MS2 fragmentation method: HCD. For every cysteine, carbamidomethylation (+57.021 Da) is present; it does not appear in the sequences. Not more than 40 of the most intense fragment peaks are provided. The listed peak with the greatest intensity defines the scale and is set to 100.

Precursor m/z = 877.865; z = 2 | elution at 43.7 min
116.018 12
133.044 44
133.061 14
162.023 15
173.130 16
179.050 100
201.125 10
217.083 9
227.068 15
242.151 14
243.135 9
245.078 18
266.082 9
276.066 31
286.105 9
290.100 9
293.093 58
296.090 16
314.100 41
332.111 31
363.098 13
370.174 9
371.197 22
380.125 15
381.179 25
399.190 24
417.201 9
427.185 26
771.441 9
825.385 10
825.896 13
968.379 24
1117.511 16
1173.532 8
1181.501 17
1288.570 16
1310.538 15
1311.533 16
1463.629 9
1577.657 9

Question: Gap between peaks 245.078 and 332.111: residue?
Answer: The gap comes to 87.033. The residue that fits is serine (S), residue mass 87.032.

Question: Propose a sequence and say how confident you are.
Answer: {"EDSIENVRETDSSNC": 0.99}

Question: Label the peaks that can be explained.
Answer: 179.050 -> y1; 293.093 -> y2; 380.125 -> y3; 968.379 -> y8; 1181.501 -> y10; 1310.538 -> y11; 245.078 -> b2; 332.111 -> b3; 1288.570 -> b11; 276.066 -> y2-NH3; 363.098 -> y3-NH3; 227.068 -> b2-H2O; 314.100 -> b3-H2O; 427.185 -> b4-H2O; 217.083 -> a2; 173.130 -> int(SI-CO); 201.125 -> int(SI); 243.135 -> int(IE); 290.100 -> int(DSS); 133.044 -> Imm-C(cam); 1311.533 -> y11 iso1

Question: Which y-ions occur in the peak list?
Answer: y1, y2, y3, y8, y10 and y11.

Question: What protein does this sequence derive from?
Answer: Shootin-1 (SHTN1, A0MZ66), residues 617 to 631.

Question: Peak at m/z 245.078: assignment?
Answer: The m/z 245.078 peak is b2, meaning the first 2 residues (ED), charge 1+.